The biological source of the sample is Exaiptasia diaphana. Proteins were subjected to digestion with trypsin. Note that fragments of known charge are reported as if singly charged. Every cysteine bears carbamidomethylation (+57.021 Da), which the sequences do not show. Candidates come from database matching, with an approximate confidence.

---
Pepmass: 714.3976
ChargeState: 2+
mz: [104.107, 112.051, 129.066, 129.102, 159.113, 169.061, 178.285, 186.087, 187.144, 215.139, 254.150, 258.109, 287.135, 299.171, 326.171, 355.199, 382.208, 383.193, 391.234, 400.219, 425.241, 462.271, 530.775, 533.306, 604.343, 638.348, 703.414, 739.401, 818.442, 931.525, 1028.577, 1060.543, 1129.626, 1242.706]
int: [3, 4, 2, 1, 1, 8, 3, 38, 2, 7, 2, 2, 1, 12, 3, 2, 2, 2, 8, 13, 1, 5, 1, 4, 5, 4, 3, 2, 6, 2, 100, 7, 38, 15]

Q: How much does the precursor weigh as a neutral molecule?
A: 1426.781 Da = 2 × (m/z − 1.00728).

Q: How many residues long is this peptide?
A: The peptide is 14 residues long.

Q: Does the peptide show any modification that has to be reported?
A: No, none to report.

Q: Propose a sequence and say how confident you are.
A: GQITPLDVAAAPFK, confident

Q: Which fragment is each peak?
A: {"y10": 1028.577, "b2": 186.087, "y11": 1129.626, "y12": 1242.706, "b4": 400.219, "b3": 299.171, "y3": 391.234, "b2-NH3": 169.061, "IT internal": 215.139, "y8": 818.442, "y4": 462.271, "y6": 604.343, "y5": 533.306, "y7": 703.414, "PLD internal": 326.171, "b4-NH3": 383.193, "b4-H2O": 382.208, "IT-CO internal": 187.144, "y9": 931.525, "PLDV internal": 425.241, "y1-H2O": 129.102}